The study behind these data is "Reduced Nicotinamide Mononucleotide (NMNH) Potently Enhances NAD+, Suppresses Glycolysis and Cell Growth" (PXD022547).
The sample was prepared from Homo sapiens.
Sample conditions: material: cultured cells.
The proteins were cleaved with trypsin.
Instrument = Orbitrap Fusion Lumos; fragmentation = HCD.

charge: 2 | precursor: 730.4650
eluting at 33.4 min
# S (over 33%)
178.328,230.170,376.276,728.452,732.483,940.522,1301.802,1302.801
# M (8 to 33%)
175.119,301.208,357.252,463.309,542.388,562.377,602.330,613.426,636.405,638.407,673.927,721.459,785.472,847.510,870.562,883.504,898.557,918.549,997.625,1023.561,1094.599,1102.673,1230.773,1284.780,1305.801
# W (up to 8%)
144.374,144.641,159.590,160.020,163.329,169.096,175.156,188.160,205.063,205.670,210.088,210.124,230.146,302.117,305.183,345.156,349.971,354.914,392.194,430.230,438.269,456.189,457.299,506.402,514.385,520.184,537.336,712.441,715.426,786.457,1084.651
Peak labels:
* 230.170 = tag ion
* 376.276 = y1
* 463.309 = y2
* 542.388 = b3
* 562.377 = y3
* 613.426 = b4
* 638.407 = y8^2+
* 673.927 = y9^2+
* 721.459 = prec-18^2+
* 728.452 = b5
* 732.483 = y5
* 785.472 = b6
* 847.510 = y6
* 870.562 = a7
* 898.557 = b7
* 918.549 = y7
* 997.625 = b8
* 1084.651 = b9
Assignment: LAK(tmt)ADGIVSK(tmt)
Certainty: 99%
Modified residues: a TMT 6/10/11-plex tag on K3 and a TMT 6/10/11-plex tag on K10 | Molecular formula: C60[13C]8H120N14[15N]2O18 | Mass error: -1.4 ppm | Intensity explained: 50% | Cleavages seen: 9 of 9 | Protein: Small ribosomal subunit protein eS21 (RPS21, P63220) | Protein positions: 72-81 | Measured neutral mass: 1458.915 Da